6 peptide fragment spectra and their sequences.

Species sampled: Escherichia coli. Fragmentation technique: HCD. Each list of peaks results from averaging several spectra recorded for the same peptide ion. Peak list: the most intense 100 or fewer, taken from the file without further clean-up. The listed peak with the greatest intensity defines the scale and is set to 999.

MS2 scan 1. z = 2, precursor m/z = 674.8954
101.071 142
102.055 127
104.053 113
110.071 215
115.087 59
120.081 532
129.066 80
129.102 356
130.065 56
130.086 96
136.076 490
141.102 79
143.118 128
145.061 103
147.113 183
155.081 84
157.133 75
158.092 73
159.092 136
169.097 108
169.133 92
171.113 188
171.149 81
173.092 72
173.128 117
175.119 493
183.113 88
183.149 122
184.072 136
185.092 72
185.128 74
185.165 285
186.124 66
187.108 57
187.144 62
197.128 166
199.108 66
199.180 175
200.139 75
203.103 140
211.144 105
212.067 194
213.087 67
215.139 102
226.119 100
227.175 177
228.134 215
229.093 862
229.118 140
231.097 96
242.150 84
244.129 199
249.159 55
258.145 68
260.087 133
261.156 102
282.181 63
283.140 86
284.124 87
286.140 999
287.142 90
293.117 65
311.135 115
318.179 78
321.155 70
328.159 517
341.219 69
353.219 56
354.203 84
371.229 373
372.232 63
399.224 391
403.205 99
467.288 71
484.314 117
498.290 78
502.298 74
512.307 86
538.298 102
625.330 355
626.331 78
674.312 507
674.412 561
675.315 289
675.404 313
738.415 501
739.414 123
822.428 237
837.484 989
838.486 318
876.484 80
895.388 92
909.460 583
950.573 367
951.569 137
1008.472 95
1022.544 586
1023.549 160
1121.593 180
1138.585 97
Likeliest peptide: LGDLIVLSSIYR
Probability: 99%
Ion assignments: [(136.076, "Y immonium"), (143.118, "a2+"), (158.092, "y1-NH3+"), (171.113, "b2+"), (175.119, "y1+"), (258.145, "a3+"), (286.140, "b3+"), (287.142, "b3+ iso1"), (321.155, "y2-NH3+"), (371.229, "a4+"), (372.232, "a4+ iso1"), (399.224, "b4+"), (484.314, "a5+"), (512.307, "b5+"), (538.298, "y4+"), (625.330, "y5+"), (626.331, "y5+ iso1"), (738.415, "y6+"), (739.414, "y6+ iso1"), (837.484, "y7+"), (838.486, "y7+ iso1"), (950.573, "y8+"), (951.569, "y8+ iso1")]

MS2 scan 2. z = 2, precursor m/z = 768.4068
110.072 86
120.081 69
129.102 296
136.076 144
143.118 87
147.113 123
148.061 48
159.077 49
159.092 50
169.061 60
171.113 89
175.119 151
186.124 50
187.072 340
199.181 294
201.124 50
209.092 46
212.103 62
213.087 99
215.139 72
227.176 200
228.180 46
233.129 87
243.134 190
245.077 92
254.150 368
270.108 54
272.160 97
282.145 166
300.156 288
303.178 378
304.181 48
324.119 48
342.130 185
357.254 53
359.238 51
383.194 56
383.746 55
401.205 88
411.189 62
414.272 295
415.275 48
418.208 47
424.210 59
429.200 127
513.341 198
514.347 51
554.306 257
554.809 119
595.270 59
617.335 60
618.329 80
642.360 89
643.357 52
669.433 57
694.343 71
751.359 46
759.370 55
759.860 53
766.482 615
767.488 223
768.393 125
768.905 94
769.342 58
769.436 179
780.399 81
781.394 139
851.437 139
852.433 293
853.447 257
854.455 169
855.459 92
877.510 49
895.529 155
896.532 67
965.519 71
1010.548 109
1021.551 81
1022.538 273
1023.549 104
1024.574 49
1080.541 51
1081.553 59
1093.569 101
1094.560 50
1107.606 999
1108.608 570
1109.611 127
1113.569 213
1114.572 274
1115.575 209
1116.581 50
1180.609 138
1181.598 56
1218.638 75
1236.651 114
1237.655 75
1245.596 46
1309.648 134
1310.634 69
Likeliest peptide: LLESAGIAYTVN[+0.9840]QR
Probability: 99%
Ion assignments: [(136.076, "Y immonium"), (175.119, "y1+"), (199.181, "a2+"), (227.176, "b2+"), (228.180, "b2+ iso1"), (303.178, "y2+"), (304.181, "y2+ iso1"), (401.205, "int(LESA)"), (418.208, "y3+"), (618.329, "y5+"), (781.394, "y6+"), (852.433, "y7+"), (853.447, "y7+ iso1"), (854.455, "y7+ iso2"), (855.459, "y7+ iso3"), (965.519, "y8+"), (1022.538, "y9+"), (1023.549, "y9+ iso1"), (1093.569, "y10+"), (1094.560, "y10+ iso1"), (1180.609, "y11+"), (1181.598, "y11+ iso1"), (1309.648, "y12+"), (1310.634, "y12+ iso1")]

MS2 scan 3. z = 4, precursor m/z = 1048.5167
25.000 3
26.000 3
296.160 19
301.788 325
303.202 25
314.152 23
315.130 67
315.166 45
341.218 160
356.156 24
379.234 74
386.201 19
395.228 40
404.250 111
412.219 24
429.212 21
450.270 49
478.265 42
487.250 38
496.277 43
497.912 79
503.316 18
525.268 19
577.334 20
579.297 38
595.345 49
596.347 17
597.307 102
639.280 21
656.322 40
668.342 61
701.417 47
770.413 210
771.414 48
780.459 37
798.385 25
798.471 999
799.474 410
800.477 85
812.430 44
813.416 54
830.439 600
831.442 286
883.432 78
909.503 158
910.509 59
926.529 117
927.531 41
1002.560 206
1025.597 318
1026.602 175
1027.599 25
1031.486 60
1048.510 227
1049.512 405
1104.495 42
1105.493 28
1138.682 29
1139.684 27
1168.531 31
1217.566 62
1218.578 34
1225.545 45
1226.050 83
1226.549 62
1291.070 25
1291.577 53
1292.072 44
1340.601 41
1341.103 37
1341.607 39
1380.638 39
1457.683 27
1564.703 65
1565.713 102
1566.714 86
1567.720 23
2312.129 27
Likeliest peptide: KPADAESYGNAIYIANHQNNYDMVTASNIVQPPTVTVGK
Probability: 90%
Ion assignments: [(296.160, "int(PPT)"), (303.202, "y3+"), (315.166, "int(SNI)"), (341.218, "int(IVQ)"), (386.201, "int(ASNI)"), (395.228, "int(PPTV)"), (404.250, "y4+"), (412.219, "b4+"), (496.277, "int(PPTVT)"), (503.316, "y5+"), (595.345, "int(PPTVTV)"), (596.347, "int(PPTVTV) iso1"), (701.417, "y7+"), (780.459, "y8-H2O+"), (798.471, "y8+"), (799.474, "y8+ iso1"), (800.477, "y8+ iso2"), (909.503, "y9-NH3+"), (910.509, "y9-NH3+ iso1"), (926.529, "y9+"), (927.531, "y9+ iso1"), (1025.597, "y10+"), (1026.602, "y10+ iso1"), (1027.599, "y10+ iso2"), (1048.510, "precursor++++"), (1104.495, "b11+"), (1105.493, "b11+ iso1"), (1138.682, "y11+"), (1139.684, "y11+ iso1"), (1217.566, "b12+"), (1218.578, "b12+ iso1"), (1225.545, "b22++"), (1226.050, "b22++ iso1"), (1226.549, "b22++ iso2"), (1291.070, "b23++"), (1291.577, "b23++ iso1"), (1292.072, "b23++ iso2"), (1340.601, "b24++"), (1341.103, "b24++ iso1"), (1341.607, "b24++ iso2"), (1380.638, "b13+")]

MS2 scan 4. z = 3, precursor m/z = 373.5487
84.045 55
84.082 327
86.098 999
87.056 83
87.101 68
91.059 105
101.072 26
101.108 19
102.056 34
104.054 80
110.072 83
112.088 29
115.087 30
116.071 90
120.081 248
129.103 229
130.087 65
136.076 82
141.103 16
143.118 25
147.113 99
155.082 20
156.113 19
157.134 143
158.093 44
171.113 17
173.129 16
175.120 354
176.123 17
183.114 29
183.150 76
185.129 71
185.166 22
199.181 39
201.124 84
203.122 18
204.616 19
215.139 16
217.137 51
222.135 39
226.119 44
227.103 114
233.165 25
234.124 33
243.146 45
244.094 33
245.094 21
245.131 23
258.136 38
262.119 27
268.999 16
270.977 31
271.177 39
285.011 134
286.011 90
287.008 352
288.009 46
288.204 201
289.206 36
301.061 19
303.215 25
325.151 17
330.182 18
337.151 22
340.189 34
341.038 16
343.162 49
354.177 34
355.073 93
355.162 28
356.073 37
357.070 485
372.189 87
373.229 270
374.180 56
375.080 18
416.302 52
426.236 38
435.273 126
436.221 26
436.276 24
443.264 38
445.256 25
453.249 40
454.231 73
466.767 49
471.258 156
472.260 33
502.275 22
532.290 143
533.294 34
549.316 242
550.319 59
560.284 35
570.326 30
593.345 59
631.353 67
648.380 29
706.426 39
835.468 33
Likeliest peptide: KNEVVNFLR
Probability: 99%
Ion assignments: [(84.045, "E-H2O immonium"), (84.082, "K-NH3 immonium"), (86.098, "L/I immonium"), (87.056, "N immonium"), (87.101, "L/I immonium iso1"), (101.108, "a1+"), (102.056, "E immonium"), (112.088, "R-NH3 immonium"), (120.081, "F immonium"), (158.093, "y1-NH3+"), (175.120, "y1+"), (176.123, "y1+ iso1"), (226.119, "b2-NH3+"), (234.124, "int(NF-CO)"), (243.146, "b2+"), (244.094, "int(NE)"), (262.119, "int(NF)"), (271.177, "y2-NH3+"), (288.204, "y2+"), (289.206, "y2+ iso1"), (325.151, "int(NEV-H2O)"), (343.162, "int(NEV)"), (354.177, "b3-H2O+"), (355.162, "b3-NH3+"), (435.273, "y3+"), (436.276, "y3+ iso1"), (443.264, "a4+"), (453.249, "b4-H2O+"), (454.231, "b4-NH3+"), (471.258, "b4+"), (472.260, "b4+ iso1"), (532.290, "y4-NH3+"), (533.294, "y4-NH3+ iso1"), (549.316, "y4+"), (550.319, "y4+ iso1"), (570.326, "b5+"), (631.353, "y5-NH3+"), (648.380, "y5+")]

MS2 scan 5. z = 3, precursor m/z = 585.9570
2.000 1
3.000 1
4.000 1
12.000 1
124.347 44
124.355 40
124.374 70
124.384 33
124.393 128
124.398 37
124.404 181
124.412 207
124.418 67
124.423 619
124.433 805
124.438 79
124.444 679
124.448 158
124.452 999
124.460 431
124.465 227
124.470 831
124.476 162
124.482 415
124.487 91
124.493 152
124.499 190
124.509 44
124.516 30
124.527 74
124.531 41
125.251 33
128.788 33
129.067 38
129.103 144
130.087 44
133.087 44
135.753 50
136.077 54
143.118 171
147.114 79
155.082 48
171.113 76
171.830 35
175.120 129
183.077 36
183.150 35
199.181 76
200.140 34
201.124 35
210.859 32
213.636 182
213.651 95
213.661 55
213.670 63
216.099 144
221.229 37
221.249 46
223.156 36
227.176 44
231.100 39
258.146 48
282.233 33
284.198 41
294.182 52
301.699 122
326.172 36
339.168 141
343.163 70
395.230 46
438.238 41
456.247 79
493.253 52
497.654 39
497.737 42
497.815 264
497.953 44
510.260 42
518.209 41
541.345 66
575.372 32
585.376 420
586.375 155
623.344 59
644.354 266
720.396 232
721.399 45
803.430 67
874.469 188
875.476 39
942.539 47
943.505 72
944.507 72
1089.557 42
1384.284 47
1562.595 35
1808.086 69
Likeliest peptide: LGIDGISQAT[+79.9663]PLDTFK
Probability: 85%
Ion assignments: [(129.103, "y1-H2O+"), (130.087, "y1-NH3+"), (143.118, "a2+"), (147.114, "y1+"), (171.113, "b2+"), (284.198, "b3+"), (294.182, "y2+"), (395.230, "y3+"), (438.238, "b5-H2O+"), (456.247, "b5+"), (510.260, "y4+"), (623.344, "y5+"), (720.396, "y6+"), (721.399, "y6+ iso1"), (803.430, "y7-H3PO4+"), (874.469, "y8-H3PO4+"), (875.476, "y8-H3PO4+ iso1"), (1089.557, "y10-H3PO4+")]

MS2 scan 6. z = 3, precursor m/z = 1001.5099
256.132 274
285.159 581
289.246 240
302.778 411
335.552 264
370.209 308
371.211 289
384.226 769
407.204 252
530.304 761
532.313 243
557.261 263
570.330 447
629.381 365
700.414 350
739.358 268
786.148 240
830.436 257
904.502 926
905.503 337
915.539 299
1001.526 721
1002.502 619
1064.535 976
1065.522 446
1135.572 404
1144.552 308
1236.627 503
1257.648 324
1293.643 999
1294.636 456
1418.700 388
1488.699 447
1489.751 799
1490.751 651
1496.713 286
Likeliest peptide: KQAELPASAEFINNPVGTAC[+57.0215]GFAVQLNR
Probability: 90%
Ion assignments: [(256.132, "int(PAS)"), (530.304, "y4+"), (570.330, "b5+"), (629.381, "y5+"), (700.414, "y6+"), (904.502, "y8+"), (905.503, "y8+ iso1"), (1001.526, "precursor+++"), (1064.535, "y9+"), (1065.522, "y9+ iso1"), (1135.572, "y10+"), (1236.627, "y11+"), (1293.643, "y12+"), (1294.636, "y12+ iso1"), (1489.751, "y14+"), (1490.751, "y14+ iso1")]